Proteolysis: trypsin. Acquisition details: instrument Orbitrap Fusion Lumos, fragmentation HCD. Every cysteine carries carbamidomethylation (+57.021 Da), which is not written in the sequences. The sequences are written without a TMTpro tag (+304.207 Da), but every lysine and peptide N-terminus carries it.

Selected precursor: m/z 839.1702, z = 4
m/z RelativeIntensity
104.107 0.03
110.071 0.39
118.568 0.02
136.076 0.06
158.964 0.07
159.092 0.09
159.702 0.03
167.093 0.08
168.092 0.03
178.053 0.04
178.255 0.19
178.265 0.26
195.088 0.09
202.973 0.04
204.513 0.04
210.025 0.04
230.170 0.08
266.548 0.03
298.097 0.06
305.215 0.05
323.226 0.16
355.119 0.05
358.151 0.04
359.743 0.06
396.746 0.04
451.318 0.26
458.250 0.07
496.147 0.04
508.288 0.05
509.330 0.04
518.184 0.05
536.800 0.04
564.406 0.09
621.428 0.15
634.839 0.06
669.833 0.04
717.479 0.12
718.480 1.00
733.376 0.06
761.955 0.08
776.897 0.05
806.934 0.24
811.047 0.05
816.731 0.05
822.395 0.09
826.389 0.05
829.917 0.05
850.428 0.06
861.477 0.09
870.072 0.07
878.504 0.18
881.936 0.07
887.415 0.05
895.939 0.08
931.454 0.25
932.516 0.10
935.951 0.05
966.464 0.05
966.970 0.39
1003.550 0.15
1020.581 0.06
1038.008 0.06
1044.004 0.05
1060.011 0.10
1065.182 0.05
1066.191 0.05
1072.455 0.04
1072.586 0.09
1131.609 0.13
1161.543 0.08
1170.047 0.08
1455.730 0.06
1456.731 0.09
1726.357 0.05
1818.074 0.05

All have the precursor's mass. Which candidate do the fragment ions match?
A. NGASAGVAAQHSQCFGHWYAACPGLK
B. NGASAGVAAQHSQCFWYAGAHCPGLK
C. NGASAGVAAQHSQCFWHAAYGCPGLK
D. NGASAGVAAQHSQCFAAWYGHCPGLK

D.

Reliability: 99%
Assignments: immonium H at 110.071, immonium Y at 136.076, immonium W at 159.092, int. GH-CO at 167.093, int. GH at 195.088, int. HC at 298.097, tag ion at 305.215, int. GHC at 355.119, int. YGH at 358.151, y4++ at 359.743, y1 at 451.318, y6++ at 508.288, int. YGHC at 518.184, y7++ at 536.800, y2 at 564.406, y3 at 621.428, b11++ at 634.839, b12-NH3++ at 669.833, y4 at 718.480, b13-H2O++ at 733.376, b14++ at 822.395, b7 at 861.477, y5 at 878.504, b15-NH3++ at 887.415, b15++ at 895.939, b16++ at 931.454, b8 at 932.516, y13++ at 935.951, b17++ at 966.970, b9 at 1003.550, b18++ at 1060.011, y7 at 1072.586, b10 at 1131.609, b20-NH3++ at 1161.543, b20++ at 1170.047